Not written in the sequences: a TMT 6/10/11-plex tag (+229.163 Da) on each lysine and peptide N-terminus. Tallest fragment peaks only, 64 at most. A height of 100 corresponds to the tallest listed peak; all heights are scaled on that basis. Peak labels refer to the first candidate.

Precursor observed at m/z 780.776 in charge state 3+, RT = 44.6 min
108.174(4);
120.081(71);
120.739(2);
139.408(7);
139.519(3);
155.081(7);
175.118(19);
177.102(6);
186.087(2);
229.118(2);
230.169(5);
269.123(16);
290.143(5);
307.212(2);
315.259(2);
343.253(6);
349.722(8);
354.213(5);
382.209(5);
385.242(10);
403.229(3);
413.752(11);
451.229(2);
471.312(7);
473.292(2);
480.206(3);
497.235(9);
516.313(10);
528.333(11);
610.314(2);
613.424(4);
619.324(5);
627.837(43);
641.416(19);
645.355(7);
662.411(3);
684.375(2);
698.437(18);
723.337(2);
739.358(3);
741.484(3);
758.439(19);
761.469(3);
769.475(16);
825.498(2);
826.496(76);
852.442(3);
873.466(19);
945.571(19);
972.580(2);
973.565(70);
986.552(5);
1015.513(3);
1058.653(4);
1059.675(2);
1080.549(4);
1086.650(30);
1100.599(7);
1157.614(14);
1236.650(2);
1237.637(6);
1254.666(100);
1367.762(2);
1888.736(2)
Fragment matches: [(175.118, "y1 +R"), (290.143, "y2 +D"), (403.229, "y3 +I"), (516.313, "y4 +L"), (645.355, "y5 +E"), (758.439, "y6 +L"), (873.466, "y7 +D"), (986.552, "y8 +L"), (1100.599, "y9 +N"), (1157.614, "y10 +G"), (1254.666, "y11 +P"), (627.837, "y11²⁺"), (1367.762, "y12 +I"), (684.375, "y12²⁺"), (343.253, "b1 +I"), (471.312, "b2 +Q"), (528.333, "b3 +G"), (641.416, "b4 +I"), (698.437, "b5 +G"), (769.475, "b6 +A"), (826.496, "b7 +G"), (973.565, "b8 +F"), (1086.650, "b9 +I"), (1236.650, "y11-H2O"), (1237.637, "y11-NH3"), (619.324, "y11-NH3²⁺"), (315.259, "a1"), (613.424, "a4"), (741.484, "a6"), (945.571, "a8"), (1058.653, "a9"), (155.081, "PG internal"), (186.087, "QG internal"), (229.118, "LD internal"), (269.123, "PGN internal"), (382.209, "IPGN internal"), (497.235, "PGNLD internal"), (610.314, "PGNLDL internal"), (120.081, "imm(F)"), (230.169, "tag ion")]
Rank 1: IQGIGAGFIPGNLDLELIDR
Est. probability: 0.90
Modifications: only the fixed ones
Formula: C103[13C]4H175N26[15N]O31
Matched intensity: 88%
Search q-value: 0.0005
Order taken from the database: none

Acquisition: Protein cleavage by trypsin. Ions fragmented via HCD.